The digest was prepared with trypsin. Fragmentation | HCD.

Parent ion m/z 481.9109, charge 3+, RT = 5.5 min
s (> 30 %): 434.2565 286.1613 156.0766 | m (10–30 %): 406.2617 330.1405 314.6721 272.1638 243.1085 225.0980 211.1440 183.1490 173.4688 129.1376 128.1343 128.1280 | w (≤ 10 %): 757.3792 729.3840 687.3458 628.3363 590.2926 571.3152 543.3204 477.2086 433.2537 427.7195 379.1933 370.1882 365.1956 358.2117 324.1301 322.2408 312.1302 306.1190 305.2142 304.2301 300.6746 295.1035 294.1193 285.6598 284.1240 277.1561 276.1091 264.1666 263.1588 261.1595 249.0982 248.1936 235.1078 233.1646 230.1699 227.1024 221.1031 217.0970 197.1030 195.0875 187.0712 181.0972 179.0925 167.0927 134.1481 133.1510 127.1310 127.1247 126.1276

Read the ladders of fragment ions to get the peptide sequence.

Since the precursor at m/z 481.9109 has charge 3+, its neutral mass is 1442.711 Da.

y ions: C-terminus first, starting mass water plus a proton (19.018):
y1 156.0766: +137.0588 = H
y2 243.1085: +87.0319 = S
y3 330.1405: +87.0320 = S
y4 477.2086: +147.0681 = F
y5 590.2926: +113.0840 = L/I
y6 687.3458: +97.0532 = P
From the final y ion to the whole peptide (MH+): 756.37 = an unresolved gap

Stepping through the b ions from the N-terminus, beginning from a proton (1.007):
b1 434.2565: +433.2492 = E with the terminal +304.21
b2 571.3152: +137.0587 = H
b3 628.3363: +57.0211 = G
b4 757.3792: +129.0429 = E

The sequence assigned to this spectrum is [iTRAQ8plex]-EHGEPLFSSH, and its computed mass is 1442.710 Da. The ladders do not distinguish L from I.

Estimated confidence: 0.99
Matched peaks:
mz,ion
156.0766,y1
167.0927,int HG-CO
183.1490,int PL-CO
187.0712,int GE
195.0875,int HG
211.1440,int PL
217.0970,int FS-H2O
225.0980,y2-H2O
227.1024,int EP
233.1646,int LF-CO
235.1078,int FS
243.1085,y2
261.1595,int LF
277.1561,b2-H2O^2
284.1240,int GEP
286.1613,b2^2
305.2142,cleaved tag
306.1190,int HGE-H2O
312.1302,y3-H2O
314.6721,b3^2
324.1301,int HGE
330.1405,y3
358.2117,int PLF
370.1882,b4-H2O^2
379.1933,b4^2
406.2617,a1
427.7195,b5^2
434.2565,b1
477.2086,y4
543.3204,a2
571.3152,b2
590.2926,y5
628.3363,b3
687.3458,y6
729.3840,a4
757.3792,b4